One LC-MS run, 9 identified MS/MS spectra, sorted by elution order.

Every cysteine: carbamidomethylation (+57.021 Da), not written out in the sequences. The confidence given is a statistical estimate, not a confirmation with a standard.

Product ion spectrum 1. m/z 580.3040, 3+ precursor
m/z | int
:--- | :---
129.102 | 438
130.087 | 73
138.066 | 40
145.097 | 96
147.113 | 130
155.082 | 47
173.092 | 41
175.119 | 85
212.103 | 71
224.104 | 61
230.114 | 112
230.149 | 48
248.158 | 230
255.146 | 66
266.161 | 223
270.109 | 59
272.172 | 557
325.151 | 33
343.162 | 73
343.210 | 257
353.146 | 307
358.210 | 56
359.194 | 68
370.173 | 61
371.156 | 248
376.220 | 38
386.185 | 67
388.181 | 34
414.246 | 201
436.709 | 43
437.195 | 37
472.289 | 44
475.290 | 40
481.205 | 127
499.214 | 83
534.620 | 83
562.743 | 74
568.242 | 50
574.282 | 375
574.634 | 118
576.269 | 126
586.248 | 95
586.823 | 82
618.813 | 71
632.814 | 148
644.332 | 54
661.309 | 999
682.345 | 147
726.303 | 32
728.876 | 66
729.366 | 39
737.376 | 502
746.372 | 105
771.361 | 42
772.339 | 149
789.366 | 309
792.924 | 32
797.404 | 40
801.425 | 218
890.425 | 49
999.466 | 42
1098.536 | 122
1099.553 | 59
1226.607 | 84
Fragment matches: 147.113 is y1; 248.158 is y2; 376.220 is y3; 475.290 is y4; 472.289 is y8 2+; 586.823 is y10 2+; 644.332 is y11 2+; 737.376 is y12 2+; 801.425 is y13 2+; 534.620 is y13 3+; 266.161 is b2; 576.269 is b9 2+; 632.814 is b10 2+; 682.345 is b11 2+; 746.372 is b12 2+; 129.102 is y1-H2O; 130.087 is y1-NH3; 230.149 is y2-H2O; 358.210 is y3-H2O; 359.194 is y3-NH3; 574.634 is prec-NH3 3+
Rank 1: HKWDNDRAQIVQTK [99%]
Precursor mass error: -0.5 ppm
Precursor neutral mass: 1737.890 Da

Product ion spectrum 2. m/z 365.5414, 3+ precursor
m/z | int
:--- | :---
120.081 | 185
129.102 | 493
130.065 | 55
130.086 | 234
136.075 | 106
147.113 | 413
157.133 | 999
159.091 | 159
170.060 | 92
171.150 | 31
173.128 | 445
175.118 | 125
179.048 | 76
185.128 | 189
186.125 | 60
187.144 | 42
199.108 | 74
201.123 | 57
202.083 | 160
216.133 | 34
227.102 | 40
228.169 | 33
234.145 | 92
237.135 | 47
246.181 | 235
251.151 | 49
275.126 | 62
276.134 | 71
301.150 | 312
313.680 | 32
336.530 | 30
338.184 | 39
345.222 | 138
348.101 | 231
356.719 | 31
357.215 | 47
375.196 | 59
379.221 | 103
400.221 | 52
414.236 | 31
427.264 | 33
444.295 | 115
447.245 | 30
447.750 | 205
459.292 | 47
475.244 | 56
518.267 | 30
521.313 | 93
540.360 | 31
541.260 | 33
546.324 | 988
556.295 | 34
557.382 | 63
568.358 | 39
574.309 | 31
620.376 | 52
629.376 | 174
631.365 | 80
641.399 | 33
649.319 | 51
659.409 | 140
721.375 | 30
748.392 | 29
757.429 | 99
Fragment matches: 147.113 is y1; 246.181 is y2; 521.313 is y4; 620.376 is y5; 757.429 is y6; 379.221 is y6 2+; 447.750 is y7 2+; 336.530 is y8 3+; 201.123 is b2; 338.184 is b3; 475.244 is b4; 574.309 is b5; 721.375 is b6; 129.102 is y1-H2O; 130.086 is y1-NH3; 228.169 is y2-H2O; 357.215 is y3-NH3; 556.295 is b5-H2O; 173.128 is a2; 447.245 is a4; 120.081 is imm(F)
Rank 1: SLHHVFQVK [99%]
Precursor mass error: -0.8 ppm
Precursor neutral mass: 1093.602 Da

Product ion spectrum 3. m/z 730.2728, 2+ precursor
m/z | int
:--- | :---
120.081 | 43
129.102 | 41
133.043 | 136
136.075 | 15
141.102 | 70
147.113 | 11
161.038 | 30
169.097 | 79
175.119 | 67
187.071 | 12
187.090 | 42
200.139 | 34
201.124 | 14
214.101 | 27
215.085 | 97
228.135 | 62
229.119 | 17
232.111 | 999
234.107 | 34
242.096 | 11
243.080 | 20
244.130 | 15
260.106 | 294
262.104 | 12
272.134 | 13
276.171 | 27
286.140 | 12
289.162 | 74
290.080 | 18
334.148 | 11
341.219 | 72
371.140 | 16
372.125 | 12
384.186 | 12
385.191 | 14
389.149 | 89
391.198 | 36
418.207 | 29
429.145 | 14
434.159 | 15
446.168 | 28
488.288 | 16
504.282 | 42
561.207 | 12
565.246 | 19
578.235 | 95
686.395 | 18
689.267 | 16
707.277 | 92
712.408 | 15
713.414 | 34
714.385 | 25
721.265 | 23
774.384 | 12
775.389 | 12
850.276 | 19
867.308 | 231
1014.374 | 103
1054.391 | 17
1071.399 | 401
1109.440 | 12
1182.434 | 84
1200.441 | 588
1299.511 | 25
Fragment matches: 175.119 is y1; 289.162 is y2; 418.207 is y3; 578.235 is y4; 707.277 is y5; 867.308 is y6; 434.159 is y6 2+; 1014.374 is y7; 1071.399 is y8; 1200.441 is y9; 1299.511 is y10; 260.106 is b2; 389.149 is b3; 446.168 is b4; 272.134 is y2-NH3; 561.207 is y4-NH3; 689.267 is y5-H2O; 850.276 is y6-NH3; 1182.434 is y9-H2O; 242.096 is b2-H2O; 371.140 is b3-H2O; 133.043 is a1; 232.111 is a2; 721.265 is prec-H2O 2+; 187.071 is int. EG; 201.124 is int. VE-CO; 229.119 is int. VE; 286.140 is int. VEG; 290.080 is int. CE; 120.081 is imm(F)
Rank 1: CVEGFCECENR [99%]
Precursor mass error: -1.1 ppm
Precursor neutral mass: 1458.531 Da

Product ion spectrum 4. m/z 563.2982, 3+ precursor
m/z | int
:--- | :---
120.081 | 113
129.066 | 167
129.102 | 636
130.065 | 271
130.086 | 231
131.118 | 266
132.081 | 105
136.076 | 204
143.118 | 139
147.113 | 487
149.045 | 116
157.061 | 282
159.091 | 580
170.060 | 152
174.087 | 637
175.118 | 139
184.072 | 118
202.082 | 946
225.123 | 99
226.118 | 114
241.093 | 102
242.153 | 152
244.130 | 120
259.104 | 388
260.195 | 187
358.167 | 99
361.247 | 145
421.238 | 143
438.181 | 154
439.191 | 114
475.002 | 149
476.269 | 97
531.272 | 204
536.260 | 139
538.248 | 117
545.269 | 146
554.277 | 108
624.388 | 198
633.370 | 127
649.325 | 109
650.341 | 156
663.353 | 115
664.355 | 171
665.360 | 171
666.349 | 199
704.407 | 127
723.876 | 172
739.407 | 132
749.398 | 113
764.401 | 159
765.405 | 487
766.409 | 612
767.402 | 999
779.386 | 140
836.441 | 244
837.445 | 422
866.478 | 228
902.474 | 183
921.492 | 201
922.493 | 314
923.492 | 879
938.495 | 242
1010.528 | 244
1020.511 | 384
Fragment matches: 147.113 is y1; 260.195 is y2; 624.388 is y5; 739.407 is y6; 902.474 is y7; 723.876 is y12 2+; 242.153 is b2; 129.102 is y1-H2O; 130.086 is y1-NH3; 779.386 is y13-NH3 2+; 225.123 is b2-NH3; 136.076 is imm(Y)
Rank 1: IQGLMDKYDHNLLK [90%]
Precursor mass error: -2.1 ppm
Precursor neutral mass: 1686.873 Da

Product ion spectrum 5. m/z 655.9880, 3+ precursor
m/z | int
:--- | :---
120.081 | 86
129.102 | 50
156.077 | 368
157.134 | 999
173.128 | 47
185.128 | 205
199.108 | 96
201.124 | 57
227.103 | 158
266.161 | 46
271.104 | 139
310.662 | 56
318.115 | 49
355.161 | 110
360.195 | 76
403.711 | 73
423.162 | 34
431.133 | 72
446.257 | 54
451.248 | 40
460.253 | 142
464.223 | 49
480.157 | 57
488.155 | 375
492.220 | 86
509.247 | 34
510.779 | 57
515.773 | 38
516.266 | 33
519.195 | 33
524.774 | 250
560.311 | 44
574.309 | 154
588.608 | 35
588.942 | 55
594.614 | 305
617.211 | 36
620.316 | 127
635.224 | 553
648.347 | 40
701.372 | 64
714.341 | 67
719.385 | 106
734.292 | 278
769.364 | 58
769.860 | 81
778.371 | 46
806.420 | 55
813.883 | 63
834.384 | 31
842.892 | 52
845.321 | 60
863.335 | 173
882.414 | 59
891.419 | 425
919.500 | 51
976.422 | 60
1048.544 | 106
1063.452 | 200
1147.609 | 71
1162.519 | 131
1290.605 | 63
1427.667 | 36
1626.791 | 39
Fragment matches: 156.077 is y1; 271.104 is y2; 431.133 is y3; 488.155 is y4; 635.224 is y5; 318.115 is y5 2+; 734.292 is y6; 863.335 is y7; 976.422 is y8; 1063.452 is y9; 1162.519 is y10; 1290.605 is y11; 1427.667 is y12; 714.341 is y12 2+; 778.371 is y13 2+; 842.892 is y14 2+; 891.419 is y15 2+; 594.614 is y15 3+; 185.128 is b2; 617.211 is y5-H2O; 845.321 is y7-H2O; 423.162 is y7-H2O 2+; 769.364 is y13-H2O 2+; 769.860 is y13-NH3 2+; 834.384 is y14-NH3 2+; 882.414 is y15-H2O 2+; 157.134 is a2; 173.128 is int. SL-CO; 199.108 is int. PE-CO; 201.124 is int. SL; 227.103 is int. PE; 266.161 is int. HK; 355.161 is int. PEQ; 480.157 is int. FGCD; 492.220 is int. PEQH; 620.316 is int. PEQHK; 719.385 is int. PEQHKV; 120.081 is imm(F)
Rank 1: ALPEQHKVSLEVFGCDH [99%]
Precursor mass error: +0.4 ppm
Precursor neutral mass: 1964.942 Da

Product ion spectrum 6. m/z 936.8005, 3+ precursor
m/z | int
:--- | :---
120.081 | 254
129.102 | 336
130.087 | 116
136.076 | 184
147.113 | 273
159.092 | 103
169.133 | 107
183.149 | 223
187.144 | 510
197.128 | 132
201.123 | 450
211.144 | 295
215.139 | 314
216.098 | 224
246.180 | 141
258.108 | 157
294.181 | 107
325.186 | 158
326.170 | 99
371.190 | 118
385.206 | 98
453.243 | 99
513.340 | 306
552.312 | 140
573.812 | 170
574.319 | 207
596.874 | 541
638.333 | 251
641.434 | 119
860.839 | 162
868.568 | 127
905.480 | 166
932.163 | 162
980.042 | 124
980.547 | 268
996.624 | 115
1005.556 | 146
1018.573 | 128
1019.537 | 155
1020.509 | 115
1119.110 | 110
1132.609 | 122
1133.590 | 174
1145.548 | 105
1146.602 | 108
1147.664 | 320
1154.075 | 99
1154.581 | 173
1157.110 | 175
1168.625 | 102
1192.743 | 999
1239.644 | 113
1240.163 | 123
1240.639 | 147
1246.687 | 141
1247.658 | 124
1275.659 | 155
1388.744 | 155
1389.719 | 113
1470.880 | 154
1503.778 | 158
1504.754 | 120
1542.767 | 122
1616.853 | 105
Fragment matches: 147.113 is y1; 294.181 is y2; 1005.556 is y9; 1168.625 is y10; 1239.644 is y11; 1542.767 is y14; 1154.075 is y20 2+; 215.139 is b2; 129.102 is y1-H2O; 130.087 is y1-NH3; 1145.548 is y20-NH3 2+; 197.128 is b2-H2O; 385.206 is b4-H2O; 187.144 is a2; 120.081 is imm(F); 136.076 is imm(Y); 1154.581 is y20 2+ isotope; 1240.639 is y11 isotope
Rank 1: TLTSVQDFNLFSSEAYGPAKNLMFK [90%]
Precursor mass error: -1.5 ppm
Precursor neutral mass: 2807.380 Da

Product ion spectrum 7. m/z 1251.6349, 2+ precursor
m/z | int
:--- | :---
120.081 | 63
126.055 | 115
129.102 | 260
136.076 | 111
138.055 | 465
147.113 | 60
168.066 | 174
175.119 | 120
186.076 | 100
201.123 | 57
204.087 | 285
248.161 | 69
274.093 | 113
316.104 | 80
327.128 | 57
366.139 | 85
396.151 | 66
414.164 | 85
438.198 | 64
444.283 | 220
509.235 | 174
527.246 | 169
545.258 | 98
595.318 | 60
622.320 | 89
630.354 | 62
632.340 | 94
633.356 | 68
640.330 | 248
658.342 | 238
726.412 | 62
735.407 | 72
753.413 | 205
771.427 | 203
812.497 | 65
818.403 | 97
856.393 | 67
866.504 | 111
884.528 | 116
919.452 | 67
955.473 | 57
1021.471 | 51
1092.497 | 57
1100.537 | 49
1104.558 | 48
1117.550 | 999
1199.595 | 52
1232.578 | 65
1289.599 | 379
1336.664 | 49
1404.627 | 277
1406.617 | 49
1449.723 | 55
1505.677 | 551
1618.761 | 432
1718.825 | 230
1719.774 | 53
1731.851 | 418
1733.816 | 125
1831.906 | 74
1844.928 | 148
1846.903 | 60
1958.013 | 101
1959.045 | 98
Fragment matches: 175.119 is y1; 632.340 is y5; 818.403 is y7; 919.452 is y8; 1117.550 is y10; 1232.578 is y11; 1289.599 is y12; 1404.627 is y13; 1505.677 is y14; 1618.761 is y15; 1731.851 is y16; 1844.928 is y17; 1958.013 is y18; 545.258 is b6; 658.342 is b7; 771.427 is b8; 327.128 is b4-H2O; 414.164 is b5-H2O; 527.246 is b6-H2O; 640.330 is b7-H2O; 753.413 is b8-H2O; 866.504 is b9-H2O; 201.123 is int. SI
Rank 1: EGSASILILLTDGDPTTGETNLER [99%]
Precursor mass error: +2.2 ppm
Precursor neutral mass: 2501.255 Da

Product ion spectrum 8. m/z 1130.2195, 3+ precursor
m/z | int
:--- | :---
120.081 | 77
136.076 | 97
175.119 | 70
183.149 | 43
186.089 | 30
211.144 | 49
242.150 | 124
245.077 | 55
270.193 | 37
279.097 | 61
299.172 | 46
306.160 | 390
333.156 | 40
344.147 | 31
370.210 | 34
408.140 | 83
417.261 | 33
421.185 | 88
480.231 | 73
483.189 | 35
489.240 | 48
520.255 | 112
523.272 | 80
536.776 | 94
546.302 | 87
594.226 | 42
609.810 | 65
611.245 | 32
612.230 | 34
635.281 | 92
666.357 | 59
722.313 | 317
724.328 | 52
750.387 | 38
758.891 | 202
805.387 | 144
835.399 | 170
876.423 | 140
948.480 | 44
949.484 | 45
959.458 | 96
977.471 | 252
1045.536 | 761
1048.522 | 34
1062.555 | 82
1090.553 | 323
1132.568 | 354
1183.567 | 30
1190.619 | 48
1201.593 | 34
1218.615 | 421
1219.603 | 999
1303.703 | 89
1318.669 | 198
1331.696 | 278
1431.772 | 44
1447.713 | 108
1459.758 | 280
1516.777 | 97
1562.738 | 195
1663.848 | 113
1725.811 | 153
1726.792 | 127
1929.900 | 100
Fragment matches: 175.119 is y1; 306.160 is y2; 421.185 is y3; 520.255 is y4; 635.281 is y5; 722.313 is y6; 835.399 is y7; 948.480 is y8; 1045.536 is y9; 523.272 is y9 2+; 1132.568 is y10; 1219.603 is y11; 1318.669 is y12; 1447.713 is y13; 1562.738 is y14; 1725.811 is y15; 1929.900 is y17; 270.193 is b2; 417.261 is b3; 546.302 is b4; 805.387 is b7; 876.423 is b8; 977.471 is b9; 489.240 is b9 2+; 1090.553 is b10; 1218.615 is b11; 609.810 is b11 2+; 1331.696 is b12; 666.357 is b12 2+; 1459.758 is b13; 1516.777 is b14; 758.891 is b14 2+; 1663.848 is b15; 959.458 is b9-H2O; 480.231 is b9-H2O 2+; 536.776 is b10-H2O 2+; 1201.593 is b11-NH3; 1062.555 is a10; 1190.619 is a11; 1303.703 is a12; 183.149 is int. PL-CO; 186.089 is int. QG; 211.144 is int. PL; 242.150 is int. LQ; 245.077 is int. DE; 279.097 is int. YD; 299.172 is int. LQG; 333.156 is int. QGF; 344.147 is int. DEV; 370.210 is int. QLQ; 408.140 is int. YDE; 483.189 is int. GFYD; 120.081 is imm(F); 136.076 is imm(Y); 949.484 is y8 isotope
Rank 1: RIFEGSDATLQLQGFYDEVSSPLLSDVDMR [99%]
Precursor mass error: +2.2 ppm
Precursor neutral mass: 3387.637 Da

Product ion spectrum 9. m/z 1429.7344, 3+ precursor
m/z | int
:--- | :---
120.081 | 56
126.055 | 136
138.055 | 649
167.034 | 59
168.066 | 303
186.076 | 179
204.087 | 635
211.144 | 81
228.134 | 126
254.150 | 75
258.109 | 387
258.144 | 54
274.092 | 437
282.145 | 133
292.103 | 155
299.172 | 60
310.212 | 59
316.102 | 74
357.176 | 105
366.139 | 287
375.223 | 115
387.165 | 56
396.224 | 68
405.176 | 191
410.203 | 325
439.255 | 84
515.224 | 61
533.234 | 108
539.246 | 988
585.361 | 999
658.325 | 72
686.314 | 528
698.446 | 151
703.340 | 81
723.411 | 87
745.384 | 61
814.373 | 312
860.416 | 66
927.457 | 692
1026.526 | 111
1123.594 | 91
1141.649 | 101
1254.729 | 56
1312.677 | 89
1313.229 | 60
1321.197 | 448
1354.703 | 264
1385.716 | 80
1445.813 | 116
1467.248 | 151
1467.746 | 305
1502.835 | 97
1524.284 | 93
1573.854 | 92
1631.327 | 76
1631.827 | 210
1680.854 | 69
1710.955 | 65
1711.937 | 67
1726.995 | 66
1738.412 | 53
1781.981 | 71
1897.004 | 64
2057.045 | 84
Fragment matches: 375.223 is y3; 585.361 is y5; 698.446 is y6; 1141.649 is y10; 1254.729 is y11; 1502.835 is y13; 1710.955 is y15; 1781.981 is y16; 1897.004 is y17; 1123.594 is y20 2+; 1321.197 is y24 2+; 1385.716 is y25 2+; 1467.248 is y26 2+; 1631.327 is y29 2+; 282.145 is b3; 410.203 is b4; 539.246 is b5; 686.314 is b6; 814.373 is b7; 927.457 is b8; 1026.526 is b9; 1354.703 is b12; 258.144 is y2-H2O; 1312.677 is y24-NH3 2+; 254.150 is a3; 211.144 is int. LP; 228.134 is int. VQ; 258.109 is int. QE; 299.172 is int. AVQ; 310.212 is int. PLV; 357.176 is int. VQE; 387.165 is int. QEF-H2O; 396.224 is int. PQGI; 405.176 is int. QEF; 439.255 is int. PLVE; 533.234 is int. QEFQ; 120.081 is imm(F); 1467.746 is y26 2+ isotope; 1631.827 is y29 2+ isotope
Rank 1: [-17.0265]-QAVQEFQIVTNIYEPQGISYVDAHATFLSNELLPLVEK [99%]
Precursor mass error: +0.6 ppm
Precursor neutral mass: 4286.181 Da

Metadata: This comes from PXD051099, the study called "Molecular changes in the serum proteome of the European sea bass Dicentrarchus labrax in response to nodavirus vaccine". Taxon: Dicentrarchus labrax. Sample conditions: material: blood serum. Proteins were cut into peptides with trypsin. Data acquired on Orbitrap Exploris 480.